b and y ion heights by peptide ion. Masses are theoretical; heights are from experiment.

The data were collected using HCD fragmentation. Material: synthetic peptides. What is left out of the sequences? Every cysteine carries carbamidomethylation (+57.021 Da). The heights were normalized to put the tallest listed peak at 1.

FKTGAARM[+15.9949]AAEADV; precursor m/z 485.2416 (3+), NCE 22
118.086=0.20 (y1)
233.113=0.17 (y2)
276.171=0.04 (b2)
304.150=0.02 (y3)
475.747=0.04 (b9++)
511.266=0.10 (b10++)
575.787=0.28 (b11++)
611.306=0.34 (b12++)
668.819=1.00 (b13++)

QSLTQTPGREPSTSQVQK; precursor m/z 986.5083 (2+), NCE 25
216.098=0.31 (b2)
275.171=0.79 (y2)
374.240=0.54 (y3)
430.230=0.42 (b4)
659.336=0.32 (b6)
771.897=0.32 (y14++)
822.421=0.36 (y15++)
874.463=0.51 (y8)
913.456=0.59 (b17++)
1098.554=0.55 (b10)
1313.681=1.00 (y12)
1542.787=0.33 (y14)
1598.777=0.44 (b15)
1697.845=0.60 (b16)

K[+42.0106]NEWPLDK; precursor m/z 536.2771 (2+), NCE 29
147.113=0.13 (y1)
262.140=0.28 (y2)
285.156=0.41 (b2)
375.224=0.08 (y3)
414.198=0.42 (b3)
472.277=1.00 (y4)
600.278=0.19 (b4)
658.356=0.33 (y5)
697.330=0.04 (b5)
787.398=0.35 (y6)
810.414=0.03 (b6)
901.441=0.35 (y7)
925.441=0.02 (b7)

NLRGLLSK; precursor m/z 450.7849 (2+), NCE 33
147.113=0.61 (y1)
228.134=0.04 (b2)
234.145=0.70 (y2)
277.674=0.03 (b5++)
347.229=0.07 (y3)
384.235=0.10 (b3)
393.763=0.03 (y7++)
441.257=0.07 (b4)
460.313=0.03 (y4)
517.334=0.06 (y5)
554.341=0.77 (b5)
667.425=1.00 (b6)
673.436=0.10 (y6)
754.457=0.48 (b7)

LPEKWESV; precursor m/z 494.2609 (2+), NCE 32
118.086=0.08 (y1)
205.118=0.16 (y2)
211.144=0.04 (b2)
437.719=1.00 (y7++)
468.282=0.01 (b4)
520.240=0.03 (y4)
648.335=0.12 (y5)
654.361=0.02 (b5)
777.378=0.18 (y6)
783.404=0.04 (b6)
870.436=0.03 (b7)
874.430=0.26 (y7)

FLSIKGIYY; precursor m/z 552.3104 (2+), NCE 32
182.081=1.00 (y1)
261.160=0.49 (b2)
345.145=0.33 (y2)
348.192=0.17 (b3)
643.345=0.44 (y5)
646.392=0.29 (b6)
756.429=0.13 (y6)
759.476=0.34 (b7)
843.461=0.96 (y7)
922.540=0.16 (b8)
956.545=0.15 (y8)

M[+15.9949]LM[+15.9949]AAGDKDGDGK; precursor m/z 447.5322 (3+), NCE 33
147.113=0.50 (y1)
204.134=1.00 (y2)
261.127=0.20 (b2)
310.156=0.26 (y6++)
376.183=0.33 (y4)
396.180=0.14 (y8++)
408.162=0.07 (b3)
431.699=0.27 (y9++)
467.217=0.23 (y10++)
479.199=0.09 (b4)
491.210=0.51 (y5)
540.735=0.20 (y11++)
597.277=0.09 (y12++)
619.305=0.17 (y6)
791.353=0.21 (y8)
862.390=0.17 (y9)
933.427=0.16 (y10)

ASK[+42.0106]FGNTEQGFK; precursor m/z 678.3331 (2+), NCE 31
147.113=0.09 (y1)
159.076=0.04 (b2)
294.181=0.05 (y2)
329.182=0.25 (b3)
351.203=0.17 (y3)
476.250=0.02 (b4)
479.261=0.14 (y4)
599.299=0.12 (y10++)
608.304=0.10 (y5)
642.815=0.02 (y11++)
709.352=0.14 (y6)
823.394=0.13 (y7)
880.416=1.00 (y8)
1027.484=1.00 (y9)
1197.590=0.05 (y10)

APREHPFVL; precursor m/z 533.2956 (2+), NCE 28
231.170=0.08 (y2)
296.154=0.03 (b5++)
344.680=0.15 (b6++)
418.214=1.00 (b7++)
467.748=0.87 (b8++)
475.292=0.19 (y4)
497.777=0.02 (y8++)
591.300=0.72 (b5)
688.353=0.01 (b6)
835.421=0.09 (b7)
934.489=0.01 (b8)

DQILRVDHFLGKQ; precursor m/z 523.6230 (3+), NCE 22
147.076=0.67 (y1)
244.093=0.50 (b2)
365.206=0.33 (y6++)
445.277=0.33 (y4)
489.262=0.67 (b8++)
562.796=0.33 (b9++)
592.345=0.33 (y5)
606.846=0.50 (y10++)
619.338=0.17 (b10++)
663.388=1.00 (y11++)
711.896=1.00 (b12++)
840.457=0.17 (b7)